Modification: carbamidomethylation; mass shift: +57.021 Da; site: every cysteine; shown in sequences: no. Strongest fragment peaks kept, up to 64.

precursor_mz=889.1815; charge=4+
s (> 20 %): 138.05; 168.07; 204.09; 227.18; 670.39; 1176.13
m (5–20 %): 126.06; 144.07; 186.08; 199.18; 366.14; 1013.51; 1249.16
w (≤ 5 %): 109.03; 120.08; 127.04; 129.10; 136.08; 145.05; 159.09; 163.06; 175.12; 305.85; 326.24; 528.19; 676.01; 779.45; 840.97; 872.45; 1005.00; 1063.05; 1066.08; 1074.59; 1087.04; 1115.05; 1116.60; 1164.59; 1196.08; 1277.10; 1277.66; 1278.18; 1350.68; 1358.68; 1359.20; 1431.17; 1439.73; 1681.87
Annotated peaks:
- y1, 175.12
- y6, 670.39
- y8, 872.45
- b2, 227.18
- b3, 326.24
- a2, 199.18
- HexNAc fragment oxonium, 138.05
- HexNAc fragment oxonium, 144.07
- HexNAc-2H2O oxonium, 168.07
- HexNAc-H2O oxonium, 186.08
- HexNAc oxonium, 204.09
- HexHexNAc oxonium, 366.14
- Hex2HexNAc oxonium, 528.19
- Y0²⁺, 1074.59
- Y1²⁺, 1176.13
- Y1+Fuc²⁺, 1249.16
- Y2²⁺, 1277.66
- Y4²⁺, 1439.73
Proposed peptide: IIVPLNNREN(HexNAc3Hex4Fuc1)ISDPTSPLR picked at isotope +2
Assignment confidence: high
Competing matches: none
Formula: C147H247N31O69; Species: Homo sapiens; Neutral mass: 3552.697 Da (M+2 peak); Order taken from the database: P4-I11, S12-D13, P14-L18

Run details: The sample was prepared from Homo sapiens. Proteins were cut into peptides with trypsin. Instrument and fragmentation method: Orbitrap Eclipse, HCD.